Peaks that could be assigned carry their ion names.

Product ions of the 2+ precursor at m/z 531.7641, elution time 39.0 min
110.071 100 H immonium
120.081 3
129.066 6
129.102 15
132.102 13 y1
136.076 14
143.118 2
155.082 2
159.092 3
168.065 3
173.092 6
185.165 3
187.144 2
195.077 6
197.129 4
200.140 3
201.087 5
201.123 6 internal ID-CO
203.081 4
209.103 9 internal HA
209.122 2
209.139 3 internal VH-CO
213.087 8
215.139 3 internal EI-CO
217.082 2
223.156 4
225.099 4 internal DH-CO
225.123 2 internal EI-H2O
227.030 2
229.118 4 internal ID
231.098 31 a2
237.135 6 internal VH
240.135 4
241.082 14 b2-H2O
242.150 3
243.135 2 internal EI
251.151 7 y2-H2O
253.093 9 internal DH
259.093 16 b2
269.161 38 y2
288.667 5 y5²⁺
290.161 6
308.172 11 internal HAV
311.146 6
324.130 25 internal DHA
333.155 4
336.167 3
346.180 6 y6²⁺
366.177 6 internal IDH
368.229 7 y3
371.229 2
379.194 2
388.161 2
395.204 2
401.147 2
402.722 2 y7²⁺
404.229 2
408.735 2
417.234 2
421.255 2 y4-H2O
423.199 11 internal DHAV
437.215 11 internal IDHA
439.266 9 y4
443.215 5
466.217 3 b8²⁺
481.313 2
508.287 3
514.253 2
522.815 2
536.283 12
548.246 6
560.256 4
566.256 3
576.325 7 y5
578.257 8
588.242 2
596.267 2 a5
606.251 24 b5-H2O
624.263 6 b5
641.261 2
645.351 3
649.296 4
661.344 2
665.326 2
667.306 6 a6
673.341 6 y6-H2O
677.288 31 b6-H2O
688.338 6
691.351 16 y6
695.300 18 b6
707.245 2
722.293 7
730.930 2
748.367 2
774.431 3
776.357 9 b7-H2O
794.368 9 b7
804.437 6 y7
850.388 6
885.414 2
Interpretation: EEIDHAVHL
ID confidence: almost certain
Formula: C46H71N13O16
Theoretical neutral mass: 1061.5142 Da
Share of listed intensity explained: 68%
Bonds covered: 7 of 8
Observed mass: 1061.514 Da

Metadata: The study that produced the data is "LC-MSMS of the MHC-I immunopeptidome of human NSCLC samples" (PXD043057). organism=Homo sapiens. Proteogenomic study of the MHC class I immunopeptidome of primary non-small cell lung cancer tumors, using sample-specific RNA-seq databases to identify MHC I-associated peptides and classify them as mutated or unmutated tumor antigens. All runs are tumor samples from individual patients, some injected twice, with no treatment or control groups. Sample conditions: material: lung tumor tissue; clinical group: non-small cell lung carcinoma; extract: MHC class I immunoprecipitation (W6/32), eluted peptides. The peptides under study were measured in the absence of a protease digestion step. Acquisition instrument: orbitrap.